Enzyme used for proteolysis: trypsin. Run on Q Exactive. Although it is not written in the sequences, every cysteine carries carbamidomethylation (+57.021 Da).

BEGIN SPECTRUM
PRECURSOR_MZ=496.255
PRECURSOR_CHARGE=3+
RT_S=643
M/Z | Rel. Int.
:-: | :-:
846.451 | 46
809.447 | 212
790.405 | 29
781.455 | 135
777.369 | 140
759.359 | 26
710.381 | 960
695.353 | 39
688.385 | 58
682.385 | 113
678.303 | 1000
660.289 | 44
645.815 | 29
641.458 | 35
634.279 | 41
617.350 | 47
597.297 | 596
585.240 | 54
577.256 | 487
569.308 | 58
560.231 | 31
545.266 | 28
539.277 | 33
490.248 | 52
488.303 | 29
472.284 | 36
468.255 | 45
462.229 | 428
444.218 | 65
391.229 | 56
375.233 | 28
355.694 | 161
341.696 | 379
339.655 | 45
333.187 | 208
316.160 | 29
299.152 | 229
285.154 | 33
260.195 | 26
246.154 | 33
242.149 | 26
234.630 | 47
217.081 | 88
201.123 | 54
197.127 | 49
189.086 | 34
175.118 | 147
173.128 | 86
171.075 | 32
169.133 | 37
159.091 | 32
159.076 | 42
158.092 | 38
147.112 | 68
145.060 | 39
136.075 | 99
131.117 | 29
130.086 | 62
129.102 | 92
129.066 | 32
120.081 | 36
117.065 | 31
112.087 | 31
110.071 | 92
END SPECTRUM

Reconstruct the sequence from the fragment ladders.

A neutral mass of 1485.743 Da follows from the precursor at m/z 496.255 with charge 3+.

y series, reading in from the C-terminus, initial value water plus a proton (19.018):
y1 175.118: +156.100 = R
y2 246.154: +71.036 = A
y3 333.187: +87.033 = S
y4 462.229: +129.042 = E
y5 577.256: +115.027 = D
y6 678.303: +101.047 = T
y7 777.369: +99.066 = V
Interval from the last y ion to the full peptide (MH+): 709.38 = unidentified residues

The b ions, taken from the N-terminus, build up from a proton (1.007):
b2 197.127: +196.120 = perhaps P + V (order unknown)
b4 468.255: +271.128 = perhaps D + R (order unknown)
b5 597.297: +129.042 = E
b6 710.381: +113.084 = L/I
b7 809.447: +99.066 = V

Together the steps give [196.120 Da][271.128 Da]ELVTDESAR, with each open stretch written as its mass. L stands for leucine or isoleucine, which have the same mass.

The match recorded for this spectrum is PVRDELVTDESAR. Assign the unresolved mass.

The gap of 196.120 is PV, calculated 196.121.
The gap of 271.128 is RD, calculated 271.128.
The peptide's calculated mass is 1485.742 Da.

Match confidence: firm, 99%
Annotation: immonium R-NH3 at 112.09; y1-NH3 at 158.09; SA internal at 159.08; a2 at 169.13; VT-CO internal at 173.13; y1 at 175.12; TD-CO internal at 189.09; b2 at 197.13; VT internal at 201.12; TD internal at 217.08; b4^2+ at 234.63; y2 at 246.15; b5^2+ at 299.15; y3-NH3 at 316.16; y3 at 333.19; y6^2+ at 339.66; b6^2+ at 355.69; y4-H2O at 444.22; y4 at 462.23; b4 at 468.26; p-H2O^3+ at 490.25; y5-NH3 at 560.23; y5 at 577.26; b5 at 597.30; y11^2+ at 645.82; y6-H2O at 660.29; y6 at 678.30; a6 at 682.39; y12^2+ at 695.35; b6 at 710.38; y7-H2O at 759.36; y7 at 777.37; a7 at 781.46; b7 at 809.45